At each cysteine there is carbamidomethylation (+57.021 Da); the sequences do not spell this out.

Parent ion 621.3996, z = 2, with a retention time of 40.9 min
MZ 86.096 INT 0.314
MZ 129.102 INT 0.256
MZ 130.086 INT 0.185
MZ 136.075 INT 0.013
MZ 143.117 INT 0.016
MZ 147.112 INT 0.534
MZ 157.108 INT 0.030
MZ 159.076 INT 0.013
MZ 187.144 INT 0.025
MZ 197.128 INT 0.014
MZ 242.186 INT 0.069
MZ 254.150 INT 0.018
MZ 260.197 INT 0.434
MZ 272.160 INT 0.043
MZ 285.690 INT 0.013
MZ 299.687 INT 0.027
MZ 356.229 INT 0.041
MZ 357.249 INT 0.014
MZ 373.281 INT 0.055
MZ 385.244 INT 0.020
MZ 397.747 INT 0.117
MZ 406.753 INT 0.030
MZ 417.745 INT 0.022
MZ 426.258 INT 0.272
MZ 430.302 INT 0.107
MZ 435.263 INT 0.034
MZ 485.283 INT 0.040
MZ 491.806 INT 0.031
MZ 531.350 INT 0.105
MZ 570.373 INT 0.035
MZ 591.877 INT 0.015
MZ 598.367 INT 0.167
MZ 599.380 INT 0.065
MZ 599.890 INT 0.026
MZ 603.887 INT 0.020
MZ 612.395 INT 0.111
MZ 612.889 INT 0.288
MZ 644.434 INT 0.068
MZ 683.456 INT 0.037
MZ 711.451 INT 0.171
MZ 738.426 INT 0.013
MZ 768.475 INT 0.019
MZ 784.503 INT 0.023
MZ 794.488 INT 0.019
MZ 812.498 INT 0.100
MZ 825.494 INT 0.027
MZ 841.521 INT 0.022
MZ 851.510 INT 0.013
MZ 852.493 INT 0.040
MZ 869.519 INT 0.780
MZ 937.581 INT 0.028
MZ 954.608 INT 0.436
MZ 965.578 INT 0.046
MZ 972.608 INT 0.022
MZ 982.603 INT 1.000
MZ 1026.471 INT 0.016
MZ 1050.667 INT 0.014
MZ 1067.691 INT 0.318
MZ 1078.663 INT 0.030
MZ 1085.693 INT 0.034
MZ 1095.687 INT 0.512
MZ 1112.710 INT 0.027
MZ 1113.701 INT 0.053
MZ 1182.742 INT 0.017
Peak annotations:
imm(L/I) 86.10
y1-H2O 129.10
y1-NH3 130.09
y1 147.11
TG internal 159.08
y2-H2O 242.19
LTG-H2O internal 254.15
y2 260.20
LTG internal 272.16
b5(2+) 299.69
b6(2+) 356.23
y3 373.28
ILTG internal 385.24
b7-H2O(2+) 397.75
b7(2+) 406.75
b8-H2O(2+) 426.26
y4 430.30
b8(2+) 435.26
b4 485.28
b9(2+) 491.81
y5 531.35
a5 570.37
b5 598.37
precursor-H2O(2+) 612.40
precursor-NH3(2+) 612.89
y6 644.43
a6 683.46
b6 711.45
a7 784.50
b7-H2O 794.49
b7 812.50
a8 841.52
b8-H2O 851.51
b8-NH3 852.49
b8 869.52
a9 954.61
b9-NH3 965.58
y9 972.61
b9 982.60
y10-H2O 1067.69
b10-NH3 1078.66
y10 1085.69
b10 1095.69
Putative peptide: RINTILTGLLK - high, 99%
Mods: none
Molecular formula: C56H104N16O15
Precursor mass error: -1.7 ppm
Explained intensity: 93%
Cleavages seen: 9 of 10
Residues whose order the peaks leave open: N3-T4

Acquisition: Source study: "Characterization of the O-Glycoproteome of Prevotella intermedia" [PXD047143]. Sample species: Prevotella intermedia ATCC 25611 = DSM 20706. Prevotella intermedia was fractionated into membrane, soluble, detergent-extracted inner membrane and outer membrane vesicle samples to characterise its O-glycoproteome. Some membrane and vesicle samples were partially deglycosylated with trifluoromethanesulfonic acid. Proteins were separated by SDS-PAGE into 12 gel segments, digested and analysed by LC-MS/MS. Digestion: trypsin. The data come from Orbitrap Fusion Lumos.